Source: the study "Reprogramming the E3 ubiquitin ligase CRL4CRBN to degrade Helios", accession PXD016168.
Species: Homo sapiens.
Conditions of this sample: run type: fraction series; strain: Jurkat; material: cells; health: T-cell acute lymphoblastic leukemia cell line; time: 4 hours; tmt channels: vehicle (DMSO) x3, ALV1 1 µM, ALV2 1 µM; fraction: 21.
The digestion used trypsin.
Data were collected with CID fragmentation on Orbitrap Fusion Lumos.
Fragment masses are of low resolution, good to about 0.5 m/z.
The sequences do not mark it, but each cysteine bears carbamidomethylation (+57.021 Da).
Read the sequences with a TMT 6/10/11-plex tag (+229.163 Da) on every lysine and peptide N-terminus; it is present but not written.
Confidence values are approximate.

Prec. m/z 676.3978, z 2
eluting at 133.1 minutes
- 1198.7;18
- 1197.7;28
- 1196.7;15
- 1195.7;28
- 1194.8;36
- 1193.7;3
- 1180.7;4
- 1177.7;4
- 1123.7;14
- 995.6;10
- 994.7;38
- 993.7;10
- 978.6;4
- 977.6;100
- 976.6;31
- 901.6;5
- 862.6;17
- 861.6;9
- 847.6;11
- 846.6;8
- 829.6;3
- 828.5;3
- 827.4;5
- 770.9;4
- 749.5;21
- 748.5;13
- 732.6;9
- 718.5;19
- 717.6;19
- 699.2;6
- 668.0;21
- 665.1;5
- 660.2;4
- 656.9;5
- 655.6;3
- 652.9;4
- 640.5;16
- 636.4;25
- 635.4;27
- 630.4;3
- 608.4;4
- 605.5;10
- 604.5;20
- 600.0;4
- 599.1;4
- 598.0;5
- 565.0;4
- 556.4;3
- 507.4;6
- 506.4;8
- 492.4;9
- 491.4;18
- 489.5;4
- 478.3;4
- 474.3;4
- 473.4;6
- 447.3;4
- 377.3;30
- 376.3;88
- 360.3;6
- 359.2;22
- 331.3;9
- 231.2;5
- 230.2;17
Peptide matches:
1. EFELLDK	secure, 99%
Mods: only the fixed ones
Elemental formula: C57[13C]8H104N10[15N]2O18
Monoisotopic mass: 1350.7801 Da
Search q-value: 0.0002
From protein: DNA excision repair protein ERCC-5 (ERCC5, P28715)
Position in protein: 1044-1050
Residues whose order the peaks leave open: none
Labelled peaks: 376.3 -> y1, 976.6 -> b6, 377.3 -> y1 isotope, 635.4 -> b3, 604.5 -> y3, 717.6 -> y4, 491.4 -> y2, 748.5 -> b4, 605.5 -> y3 isotope, 993.7 -> y6, 861.6 -> b5, 331.3 -> a1, 506.4 -> b2, 846.6 -> y5, 473.4 -> y2-18, 478.3 -> a2, 829.6 -> y5-17